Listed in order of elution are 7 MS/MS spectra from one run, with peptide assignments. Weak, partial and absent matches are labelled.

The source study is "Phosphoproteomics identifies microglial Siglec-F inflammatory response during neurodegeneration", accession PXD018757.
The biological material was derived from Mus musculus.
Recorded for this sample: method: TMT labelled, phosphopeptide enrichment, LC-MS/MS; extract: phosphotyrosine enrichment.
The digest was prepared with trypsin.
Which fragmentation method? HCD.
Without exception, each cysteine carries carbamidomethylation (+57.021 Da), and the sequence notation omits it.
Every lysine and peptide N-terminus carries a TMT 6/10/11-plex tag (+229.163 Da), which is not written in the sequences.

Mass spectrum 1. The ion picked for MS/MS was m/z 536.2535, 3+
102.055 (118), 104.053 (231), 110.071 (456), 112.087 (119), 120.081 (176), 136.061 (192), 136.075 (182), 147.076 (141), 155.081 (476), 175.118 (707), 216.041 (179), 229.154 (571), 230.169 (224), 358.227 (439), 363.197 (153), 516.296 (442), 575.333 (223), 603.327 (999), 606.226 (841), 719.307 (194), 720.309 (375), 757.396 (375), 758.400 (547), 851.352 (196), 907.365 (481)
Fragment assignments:
175.118,y(1) +R
363.197,y(3) +ST
606.226,y(4) +Y(ph)
719.307,y(5) +I
907.365,y(7) +GM
358.227,b(1) +Q
516.296,b(3) +TG
603.327,b(4) +S
757.396,b(6) +PG
575.333,a(4)
155.081,int(PG)
104.053,immonium M
112.087,immonium R-NH3
136.075,immonium Y
216.041,immonium Y(ph)
230.169,tag ion
Hits:
1. QTGSPGMIY(ph)STR (confident, 99%)
Modifications: phosphorylation on Y9; Precursor mass error: -2.4 ppm

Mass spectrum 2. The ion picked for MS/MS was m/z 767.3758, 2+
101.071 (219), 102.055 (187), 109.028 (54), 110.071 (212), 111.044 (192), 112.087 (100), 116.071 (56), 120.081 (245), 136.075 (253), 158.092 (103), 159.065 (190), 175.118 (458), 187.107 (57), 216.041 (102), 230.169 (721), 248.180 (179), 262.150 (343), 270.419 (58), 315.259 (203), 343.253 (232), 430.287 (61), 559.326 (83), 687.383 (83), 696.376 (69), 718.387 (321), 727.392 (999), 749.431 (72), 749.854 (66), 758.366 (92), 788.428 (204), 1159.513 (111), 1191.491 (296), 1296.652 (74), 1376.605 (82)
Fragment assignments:
175.118,y(1) +R
262.150,y(2) +S
1191.491,y(9)
343.253,b(1) +I
430.287,b(2) +S
559.326,b(3) +E
687.383,b(4) +Q
788.428,b(5) +T
1159.513,b(7) +Y(ph)Q
158.092,y(1)-NH3
315.259,a(1)
718.387,p-H3PO4^2+
758.366,p-H2O^2+
101.071,immonium Q
102.055,immonium E
112.087,immonium R-NH3
136.075,immonium Y
216.041,immonium Y(ph)
230.169,tag ion
Hits:
1. ISEQTY(ph)QLSR (confident, 99%)
Modifications: phosphorylation on Y6; Precursor mass error: -4.5 ppm

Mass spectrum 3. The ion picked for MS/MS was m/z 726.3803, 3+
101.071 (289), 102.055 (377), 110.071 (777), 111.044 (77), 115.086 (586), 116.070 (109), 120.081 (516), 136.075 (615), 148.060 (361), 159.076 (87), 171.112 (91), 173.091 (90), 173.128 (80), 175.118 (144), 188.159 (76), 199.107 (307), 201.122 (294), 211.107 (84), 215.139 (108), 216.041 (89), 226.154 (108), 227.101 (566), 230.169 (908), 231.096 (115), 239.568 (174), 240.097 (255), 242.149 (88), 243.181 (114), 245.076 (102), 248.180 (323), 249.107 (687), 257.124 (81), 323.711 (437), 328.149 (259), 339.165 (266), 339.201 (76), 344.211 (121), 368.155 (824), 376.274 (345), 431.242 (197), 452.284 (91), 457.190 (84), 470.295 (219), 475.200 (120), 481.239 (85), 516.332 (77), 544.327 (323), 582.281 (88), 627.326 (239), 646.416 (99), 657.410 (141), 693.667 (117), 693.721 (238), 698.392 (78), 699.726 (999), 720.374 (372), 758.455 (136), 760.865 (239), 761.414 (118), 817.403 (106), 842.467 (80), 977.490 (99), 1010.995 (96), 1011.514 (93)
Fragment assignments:
376.274,y(1) +K
646.416,y(3) +NR
323.711,y(3)^2+
760.865,y(10)^2+
817.403,y(11)^2+ +L
344.211,b(1) +N
431.242,b(2) +S
544.327,b(3) +I
657.410,b(4) +L
758.455,b(5) +T
516.332,a(3)
693.721,p-H3PO4^3+
720.374,p-H2O^3+
101.071,immonium Q
136.075,immonium Y
216.041,immonium Y(ph)
230.169,tag ion
Hits:
1. NSILTQSSIY(ph)DNRK (fairly confident, 95%)
Modifications: phosphorylation on Y10; Precursor mass error: -4.8 ppm

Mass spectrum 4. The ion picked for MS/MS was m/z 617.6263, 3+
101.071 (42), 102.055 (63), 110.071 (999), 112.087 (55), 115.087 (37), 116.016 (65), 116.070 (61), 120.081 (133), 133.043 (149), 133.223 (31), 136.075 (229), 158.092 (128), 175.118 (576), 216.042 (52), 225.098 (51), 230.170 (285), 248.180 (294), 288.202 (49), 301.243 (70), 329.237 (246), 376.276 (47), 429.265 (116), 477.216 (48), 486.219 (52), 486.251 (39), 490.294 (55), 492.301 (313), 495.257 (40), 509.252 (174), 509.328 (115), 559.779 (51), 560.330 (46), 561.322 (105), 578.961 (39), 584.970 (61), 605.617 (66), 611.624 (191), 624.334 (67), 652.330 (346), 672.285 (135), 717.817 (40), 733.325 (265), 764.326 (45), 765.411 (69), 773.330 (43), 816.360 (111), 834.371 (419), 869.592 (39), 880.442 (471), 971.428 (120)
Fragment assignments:
175.118,y(1) +R
288.202,y(2) +I
490.294,y(4) +TT
733.325,y(5) +Y(ph)
834.371,y(6) +T
971.428,y(7) +H
486.219,y(7)^2+
329.237,b(1) +V
492.301,b(2) +Y
652.330,b(3) +C
765.411,b(4) +I
880.442,b(5) +D
509.252,b(6)^2+ +H
559.779,b(7)^2+ +T
158.092,y(1)-NH3
816.360,y(6)-H2O
477.216,y(7)-H2O^2+
672.285,b(8)-H2O^2+
773.330,b(10)-H2O^2+
301.243,a(1)
624.334,a(3)
584.970,p-H3PO4^3+
611.624,p-H2O^3+
110.071,immonium H
112.087,immonium R-NH3
133.043,immonium C(cam)
136.075,immonium Y
216.042,immonium Y(ph)
230.170,tag ion
Hits:
1. VYCIDHTY(ph)TTIR (confident, 99%)
Modifications: phosphorylation on Y8; Precursor mass error: -3.6 ppm

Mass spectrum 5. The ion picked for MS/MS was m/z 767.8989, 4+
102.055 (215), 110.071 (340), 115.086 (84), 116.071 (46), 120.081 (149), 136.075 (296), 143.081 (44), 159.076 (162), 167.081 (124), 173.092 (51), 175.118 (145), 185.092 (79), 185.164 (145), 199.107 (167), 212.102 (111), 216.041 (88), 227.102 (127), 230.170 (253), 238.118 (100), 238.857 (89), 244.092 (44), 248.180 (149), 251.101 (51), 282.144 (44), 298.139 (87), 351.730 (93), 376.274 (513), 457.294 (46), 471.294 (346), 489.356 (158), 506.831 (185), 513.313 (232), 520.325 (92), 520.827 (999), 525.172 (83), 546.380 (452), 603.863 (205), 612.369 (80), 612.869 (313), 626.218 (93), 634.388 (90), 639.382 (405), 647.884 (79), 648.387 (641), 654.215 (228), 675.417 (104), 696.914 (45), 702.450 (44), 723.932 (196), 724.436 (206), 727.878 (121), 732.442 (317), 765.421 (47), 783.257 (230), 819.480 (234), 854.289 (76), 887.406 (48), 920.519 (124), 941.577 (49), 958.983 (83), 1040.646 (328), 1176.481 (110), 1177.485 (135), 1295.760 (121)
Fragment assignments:
376.274,y(1) +K
489.356,y(2) +L
546.380,y(3) +G
675.417,y(4) +E
732.442,y(5) +G
819.480,y(6) +S
920.519,y(7) +T
887.406,y(14)^2+
702.450,b(2) +KD
351.730,b(2)^2+
941.577,b(5) +APA
471.294,b(5)^2+
1040.646,b(6) +V
520.827,b(6)^2+
612.869,b(8)^2+ +PS
1295.760,b(9) +A
648.387,b(9)^2+
696.914,b(10)^2+ +P
603.863,b(8)-H2O^2+
639.382,b(9)-H2O^2+
159.076,int(SA)
167.081,int(PS-H2O)
173.092,int(AT)
185.092,int(PS)
244.092,int(GEG)
282.144,int(PPS)
525.172,int(PPSY(ph))
654.215,int(PPSY(ph)E)
783.257,int(PPSY(ph)EE)
102.055,immonium E
136.075,immonium Y
216.041,immonium Y(ph)
230.170,tag ion
Hits:
1. KDAPAVPSAPPSY(ph)EEATSGEGLK (fairly confident, 85%)
2. KDAPAVPSAPPS(ph)YEEATSGEGLK (doubtful, 15%)
These differ only in where the modification sits.
Modifications: phosphorylation on Y13; Precursor mass error: -1.9 ppm

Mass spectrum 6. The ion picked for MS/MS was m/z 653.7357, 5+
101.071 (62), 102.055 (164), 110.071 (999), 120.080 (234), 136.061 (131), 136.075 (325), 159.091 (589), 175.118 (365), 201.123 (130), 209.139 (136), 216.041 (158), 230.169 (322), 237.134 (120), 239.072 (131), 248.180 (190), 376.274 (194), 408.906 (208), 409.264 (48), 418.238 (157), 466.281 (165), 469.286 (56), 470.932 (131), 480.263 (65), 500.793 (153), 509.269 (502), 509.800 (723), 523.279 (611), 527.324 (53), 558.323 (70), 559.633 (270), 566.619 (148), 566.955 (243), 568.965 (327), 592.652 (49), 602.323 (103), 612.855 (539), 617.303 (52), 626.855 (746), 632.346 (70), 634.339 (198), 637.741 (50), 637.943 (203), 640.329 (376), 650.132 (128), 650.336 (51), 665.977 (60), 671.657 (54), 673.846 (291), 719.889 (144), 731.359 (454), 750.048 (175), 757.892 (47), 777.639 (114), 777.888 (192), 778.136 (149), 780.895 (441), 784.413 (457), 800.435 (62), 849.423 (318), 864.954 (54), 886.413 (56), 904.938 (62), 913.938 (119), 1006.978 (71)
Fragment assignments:
175.118,y(1) +R
509.269,y(5)^2+
617.303,y(7)^2+ +TD
673.846,y(8)^2+ +L
731.359,y(9)^2+ +D
780.895,y(10)^2+ +V
849.423,y(11)^2+ +H
566.619,y(11)^3+
913.938,y(12)^2+ +E
1006.978,y(13)^2+ +W
671.657,y(13)^3+
409.264,b(3)^2+ +TKE
466.281,b(4)^2+ +N
509.800,b(5)^2+ +S
558.323,b(6)^2+ +P
626.855,b(7)^2+ +H
418.238,b(7)^3+
719.889,b(8)^2+ +W
480.263,b(8)^3+
784.413,b(9)^2+ +E
523.279,b(9)^3+
568.965,b(10)^3+ +H
640.329,b(12)^3+ +VD
750.048,b(15)^3+ +LTD
904.938,y(12)-H2O^2+
500.793,b(5)-H2O^2+
650.132,p-H2O^5+
650.336,p-NH3^5+
209.139,int(HV-CO)
237.134,int(HV)
102.055,immonium E
110.071,immonium H
136.075,immonium Y
159.091,immonium W
216.041,immonium Y(ph)
230.169,tag ion
566.955,y(11)^3+ 13C
Hits:
1. TKENSPHWEHVDLTDIY(ph)KER (confident, 99%)
Modifications: phosphorylation on Y17; Precursor mass error: -5.0 ppm

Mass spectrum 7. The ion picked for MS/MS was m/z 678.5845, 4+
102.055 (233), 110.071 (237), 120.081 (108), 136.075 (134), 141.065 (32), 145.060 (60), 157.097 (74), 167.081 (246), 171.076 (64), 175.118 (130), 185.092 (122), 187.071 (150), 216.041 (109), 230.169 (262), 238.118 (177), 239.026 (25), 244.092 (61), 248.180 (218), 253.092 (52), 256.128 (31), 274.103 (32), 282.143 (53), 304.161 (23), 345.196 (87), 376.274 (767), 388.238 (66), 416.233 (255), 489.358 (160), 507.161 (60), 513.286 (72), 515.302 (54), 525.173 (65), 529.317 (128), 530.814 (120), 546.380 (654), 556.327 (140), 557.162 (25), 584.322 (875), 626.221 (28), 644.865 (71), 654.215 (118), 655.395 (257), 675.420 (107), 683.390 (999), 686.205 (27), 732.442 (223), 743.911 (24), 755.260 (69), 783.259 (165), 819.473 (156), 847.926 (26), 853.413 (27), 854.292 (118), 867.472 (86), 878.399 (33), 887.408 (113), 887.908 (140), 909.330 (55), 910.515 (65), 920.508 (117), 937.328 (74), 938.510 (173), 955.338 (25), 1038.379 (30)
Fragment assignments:
376.274,y(1) +K
489.358,y(2) +L
546.380,y(3) +G
675.420,y(4) +E
732.442,y(5) +G
819.473,y(6) +S
887.408,y(14)^2+
345.196,b(1) +D
416.233,b(2) +A
513.286,b(3) +P
584.322,b(4) +A
683.390,b(5) +V
867.472,b(7) +PS
938.510,b(8) +A
878.399,y(14)-H2O^2+
388.238,a(2)
556.327,a(4)
655.395,a(5)
910.515,a(8)
145.060,int(SG)
157.097,int(PS-CO)
167.081,int(PS-H2O)
185.092,int(PS)
187.071,int(GE)
238.118,int(PSA-H2O)
244.092,int(GEG)
256.128,int(PSA)
274.103,int(SGE)
282.143,int(PPS)
525.173,int(PPSY(ph))
557.162,int(PSY(ph)E)
654.215,int(PPSY(ph)E)
686.205,int(PSY(ph)EE)
783.259,int(PPSY(ph)EE)
102.055,immonium E
136.075,immonium Y
216.041,immonium Y(ph)
230.169,tag ion
887.908,y(14)^2+ 13C
Hits:
1. DAPAVPSAPPSY(ph)EEATSGEGLK (leaning, 70%)
2. DAPAVPSAPPSYEEAT(ph)SGEGLK (doubtful, 15%)
3. DAPAVPSAPPS(ph)YEEATSGEGLK (doubtful, 10%)
These differ only in where the modification sits.